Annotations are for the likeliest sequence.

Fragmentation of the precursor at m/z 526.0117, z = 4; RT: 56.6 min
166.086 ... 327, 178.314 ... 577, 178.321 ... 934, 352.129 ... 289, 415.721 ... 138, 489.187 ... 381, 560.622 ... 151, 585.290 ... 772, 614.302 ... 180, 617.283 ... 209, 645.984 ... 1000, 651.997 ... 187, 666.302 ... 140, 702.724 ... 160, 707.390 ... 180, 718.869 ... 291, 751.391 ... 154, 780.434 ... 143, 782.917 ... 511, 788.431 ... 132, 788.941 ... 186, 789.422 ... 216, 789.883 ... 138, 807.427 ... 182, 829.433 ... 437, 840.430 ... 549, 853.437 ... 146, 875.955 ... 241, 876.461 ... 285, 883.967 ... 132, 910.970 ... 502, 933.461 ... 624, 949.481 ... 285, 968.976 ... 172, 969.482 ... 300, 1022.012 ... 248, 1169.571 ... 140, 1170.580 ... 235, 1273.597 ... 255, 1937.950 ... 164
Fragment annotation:
- y1 +F, 166.086
- y8, 949.481
- y13^2+, 751.391
- y15^2+ +HK, 883.967
- z5, 666.302
- z8 +GPL, 933.461
- z11 +DPQ, 1273.597
- z14^2+ +KLV, 807.427
- z15^2+ +H, 875.955
- b17^3+, 645.984
- c3 +SSC(cam), 352.129
- c4 +H, 489.187
- c5 +K, 617.283
- c7 +LV, 829.433
- c10 +DPQ, 1169.571
- c10^2+, 585.290
- c13^2+ +GPL, 718.869
- c14^2+ +K, 782.917
- c15^2+ +D, 840.430
- c15^3+, 560.622
- z15^2+ isotope, 876.461
Best hit: SSC(cam)HKLVDPQGPLKDC(cam)IF 99%
PTMs: carbamidomethylation on C3 and carbamidomethylation on C16; Chemical formula: C91H145N25O28S2; Monoisotopic mass: 2100.0132 Da; Bonds covered: 9 of 17; From protein: IgGFc-binding protein (FCGBP, Q9Y6R7); Organism: Homo sapiens; Precursor neutral mass: 2100.018 Da; Residues whose order the peaks leave open: S1-C3, L6-V7, D8-Q10, G11-L13, C16-I17

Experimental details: Source species: Homo sapiens. Sample conditions: method: Orbitrap Fusion Lumos, chymotrypsin digest, EThcD. Peptides were produced with chymotrypsin as the protease. For these spectra the fragmentation method was EThcD.